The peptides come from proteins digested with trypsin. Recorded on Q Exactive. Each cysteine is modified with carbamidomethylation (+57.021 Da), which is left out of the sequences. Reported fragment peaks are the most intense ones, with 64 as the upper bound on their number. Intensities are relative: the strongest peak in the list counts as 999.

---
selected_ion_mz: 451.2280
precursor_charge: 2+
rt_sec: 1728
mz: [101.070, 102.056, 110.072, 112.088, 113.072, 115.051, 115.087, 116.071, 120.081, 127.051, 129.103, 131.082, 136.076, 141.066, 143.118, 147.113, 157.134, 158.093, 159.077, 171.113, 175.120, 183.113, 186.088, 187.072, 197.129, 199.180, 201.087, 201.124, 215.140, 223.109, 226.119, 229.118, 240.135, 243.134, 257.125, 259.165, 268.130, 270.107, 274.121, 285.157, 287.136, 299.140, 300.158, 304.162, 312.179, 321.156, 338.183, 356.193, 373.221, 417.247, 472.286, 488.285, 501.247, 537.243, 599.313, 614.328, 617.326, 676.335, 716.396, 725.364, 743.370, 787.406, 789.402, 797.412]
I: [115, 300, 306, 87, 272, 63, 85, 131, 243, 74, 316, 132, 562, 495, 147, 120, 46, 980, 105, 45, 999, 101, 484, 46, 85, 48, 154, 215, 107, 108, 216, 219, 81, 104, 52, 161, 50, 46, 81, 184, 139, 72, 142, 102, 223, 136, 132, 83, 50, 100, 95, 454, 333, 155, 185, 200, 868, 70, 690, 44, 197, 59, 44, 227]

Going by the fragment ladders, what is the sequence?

The precursor's neutral mass is 900.441 Da, given m/z 451.2280 and charge 2+.

The y-ion series, read from the C-terminus, with a start of 19.018 (water plus a proton):
y1 175.120: +156.102 = R
y2 338.183: +163.063 = Y
y3 501.247: +163.064 = Y
y4 614.328: +113.081 = L/I
y5 743.370: +129.042 = E
How far from the last y ion to MH+? 158.08 = a mass that would fit A + S, or G + T

That gives <158.08>ELYYR; these steps do not settle the rest. I and L are not distinguished.

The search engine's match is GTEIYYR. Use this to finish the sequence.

The gap of 158.08 is GT, calculated 158.069.
Whole peptide: calculated 900.434 Da, measured 900.441.

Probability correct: 0.98
Fragment ions:
y1+	175.120
y1-NH3+	158.093
imm. Y	136.076
b2-H2O+	141.066
y3+	501.247
imm. E	102.056
y4+	614.328
y5+	743.370
y2-NH3+	321.156
a2+	131.082
y2+	338.183
b2+	159.077
imm. R-NH3	112.088
b3-H2O+	270.107
y5-H2O+	725.364